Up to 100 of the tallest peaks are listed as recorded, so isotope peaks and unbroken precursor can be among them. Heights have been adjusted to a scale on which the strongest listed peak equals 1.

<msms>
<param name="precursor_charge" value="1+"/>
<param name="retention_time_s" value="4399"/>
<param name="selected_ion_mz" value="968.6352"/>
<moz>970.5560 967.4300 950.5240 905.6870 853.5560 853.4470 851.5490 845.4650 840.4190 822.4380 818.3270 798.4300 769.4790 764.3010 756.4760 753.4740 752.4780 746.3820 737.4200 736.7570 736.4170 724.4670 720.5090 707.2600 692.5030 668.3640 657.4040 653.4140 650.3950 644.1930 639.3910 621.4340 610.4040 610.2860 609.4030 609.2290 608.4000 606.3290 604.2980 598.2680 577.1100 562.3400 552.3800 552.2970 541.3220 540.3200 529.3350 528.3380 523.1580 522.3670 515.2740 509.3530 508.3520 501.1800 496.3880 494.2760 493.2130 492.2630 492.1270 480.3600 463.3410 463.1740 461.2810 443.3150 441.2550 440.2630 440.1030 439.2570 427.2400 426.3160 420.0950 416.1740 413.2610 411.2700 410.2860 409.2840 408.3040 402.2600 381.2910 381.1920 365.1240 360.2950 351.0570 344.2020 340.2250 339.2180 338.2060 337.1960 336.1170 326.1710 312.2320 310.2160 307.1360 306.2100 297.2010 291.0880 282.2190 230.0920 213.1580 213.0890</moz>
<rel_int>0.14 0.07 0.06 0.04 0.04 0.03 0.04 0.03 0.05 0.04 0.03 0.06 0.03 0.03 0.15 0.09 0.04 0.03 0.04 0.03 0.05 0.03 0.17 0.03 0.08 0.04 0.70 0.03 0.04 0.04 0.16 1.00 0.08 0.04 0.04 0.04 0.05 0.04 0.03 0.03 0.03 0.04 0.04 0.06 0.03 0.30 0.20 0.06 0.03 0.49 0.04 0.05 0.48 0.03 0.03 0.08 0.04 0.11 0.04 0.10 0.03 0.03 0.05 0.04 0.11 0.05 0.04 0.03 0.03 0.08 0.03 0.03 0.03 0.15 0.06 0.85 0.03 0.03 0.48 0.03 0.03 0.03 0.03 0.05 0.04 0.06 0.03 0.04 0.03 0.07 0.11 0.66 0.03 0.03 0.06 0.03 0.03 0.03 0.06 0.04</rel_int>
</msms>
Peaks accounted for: y4 = 461.2810, y6 = 657.4040, y7 = 756.4760, b2 = 213.1580, b3 = 312.2320, b4 = 409.2840, b5 = 508.3520, b6 = 621.4340, b7 = 720.5090, b8 = 851.5490, a4 = 381.2910, a5 = 480.3600, a7 = 692.5030, int LVP = 310.2160, int LVM = 344.2020, int PVLVM = 540.3200, b4 isotope = 410.2860, b5 isotope = 509.3530, int PVLVM isotope = 541.3220
Rank 1: VLVPVLVMV
Est. probability: 85%
Close rivals: VVIPVLVVM (10%)
More than one peptide fits the precursor and some of the fragments.
PTMs: none
Monoisotopic mass: 967.6140 Da
Precursor mass error: +14.4 ppm
Share of listed intensity explained: 55%
Backbone bonds with an ion: 7 of 8
Taxon: Homo sapiens
Neutral mass: 967.628 Da
Residues the ladder does not order: V1-L2

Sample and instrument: The material is from Homo sapiens. These peptides were analyzed without prior protease digestion. What were the spectra measured on? timsTOF SCP.